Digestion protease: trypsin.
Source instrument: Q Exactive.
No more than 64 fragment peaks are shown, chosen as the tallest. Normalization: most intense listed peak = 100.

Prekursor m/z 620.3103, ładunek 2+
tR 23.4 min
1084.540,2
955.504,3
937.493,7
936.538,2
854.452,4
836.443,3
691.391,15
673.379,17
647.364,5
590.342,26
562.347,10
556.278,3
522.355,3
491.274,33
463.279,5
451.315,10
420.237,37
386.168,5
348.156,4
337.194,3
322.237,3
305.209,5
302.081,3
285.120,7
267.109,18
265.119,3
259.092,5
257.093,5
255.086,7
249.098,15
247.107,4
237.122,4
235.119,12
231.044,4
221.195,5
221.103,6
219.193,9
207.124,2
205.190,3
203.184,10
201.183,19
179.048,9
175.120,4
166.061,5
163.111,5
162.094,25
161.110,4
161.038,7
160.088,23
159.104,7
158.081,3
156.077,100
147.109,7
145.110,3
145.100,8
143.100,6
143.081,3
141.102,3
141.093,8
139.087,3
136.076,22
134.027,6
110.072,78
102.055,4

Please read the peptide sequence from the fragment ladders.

Precursor neutral mass is 1238.606 Da (m/z 620.3103, charge state 2+).

y ladder, starting at 19.018 for water plus a proton, read from the C-terminus:
y1 156.077: +137.059 = H
y2 285.120: +129.043 = E
y3 386.168: +101.048 = T
The gap from the last y ion to the whole peptide (MH+) is 853.45, which corresponds to residues left unassigned

For the b series, read from the N-terminus and start from a proton (1.007):
b1 420.237: +419.230 = D with the terminal +304.21
b2 491.274: +71.037 = A
b3 590.342: +99.068 = V
b4 691.391: +101.049 = T
b5 854.452: +163.061 = Y
b6 955.504: +101.052 = T
b7 1084.540: +129.036 = E
Step from the final b ion to the whole peptide (MH+ - H2O): 137.06 = H

Match: [+304.2054]-DAVTYTEH, calculated mass 1238.609 Da.

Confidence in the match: 99%
Fragment matches:
y1	156.077
y2	285.120
y3	386.168
b1	420.237
b2	491.274
b3	590.342
b4	691.391
b5	854.452
b6	955.504
b7	1084.540
y2-H2O	267.109
b4-H2O	673.379
b5-H2O	836.443
b6-H2O	937.493
a2	463.279
a3	562.347
internal TY-CO	237.122
internal TY-H2O	247.107
internal TY	265.119
immonium E	102.055
immonium H	110.072
immonium Y	136.076
tag ion	305.209